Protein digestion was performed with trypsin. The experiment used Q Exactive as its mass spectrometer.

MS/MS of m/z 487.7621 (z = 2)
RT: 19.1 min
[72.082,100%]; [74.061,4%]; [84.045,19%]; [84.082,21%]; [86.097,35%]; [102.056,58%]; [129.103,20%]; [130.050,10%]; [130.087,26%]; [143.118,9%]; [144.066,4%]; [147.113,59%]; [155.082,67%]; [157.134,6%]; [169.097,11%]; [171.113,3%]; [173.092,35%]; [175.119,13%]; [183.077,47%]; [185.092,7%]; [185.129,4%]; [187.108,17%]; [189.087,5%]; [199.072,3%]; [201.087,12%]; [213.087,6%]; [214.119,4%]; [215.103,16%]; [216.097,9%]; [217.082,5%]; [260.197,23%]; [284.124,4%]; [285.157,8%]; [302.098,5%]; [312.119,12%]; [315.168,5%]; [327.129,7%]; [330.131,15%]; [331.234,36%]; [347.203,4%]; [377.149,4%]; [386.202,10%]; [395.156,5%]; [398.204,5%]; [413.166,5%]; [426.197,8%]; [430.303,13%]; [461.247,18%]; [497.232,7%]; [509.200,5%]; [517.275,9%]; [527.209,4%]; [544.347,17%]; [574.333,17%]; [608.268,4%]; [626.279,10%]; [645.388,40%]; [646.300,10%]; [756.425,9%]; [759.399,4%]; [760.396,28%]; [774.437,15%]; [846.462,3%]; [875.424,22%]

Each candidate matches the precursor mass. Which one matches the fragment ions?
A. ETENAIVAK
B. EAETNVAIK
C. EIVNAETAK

B fits best. The b and y ions that match come to 2 for A, 9 for B and 1 for C.

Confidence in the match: 0.99
Assignments:
mz,ion
72.082,Imm-V
74.061,Imm-T
84.045,Imm-E-H2O
84.082,Imm-K-NH3
86.097,Imm-L/I
102.056,a1
129.103,y1-H2O
130.087,y1-NH3
143.118,internal VA-CO
147.113,y1
157.134,internal AI-CO
171.113,internal VA
173.092,a2
183.077,b2-H2O
185.129,internal AI
201.087,b2
214.119,internal NV
216.097,internal TN
260.197,y2
285.157,internal NVA
312.119,b3-H2O
315.168,internal TNV
330.131,b3
331.234,y3
386.202,internal TNVA
413.166,b4-H2O
430.303,y4
527.209,b5-H2O
544.347,y5
626.279,b6-H2O
645.388,y6
756.425,y7-H2O
774.437,y7
Likely interfering peptide: VDDALNATR (2+, m/z 487.75): y1 175.119, b2 215.103, y3 347.203, y4 461.247, y5 574.333, y7 760.396, y8 875.424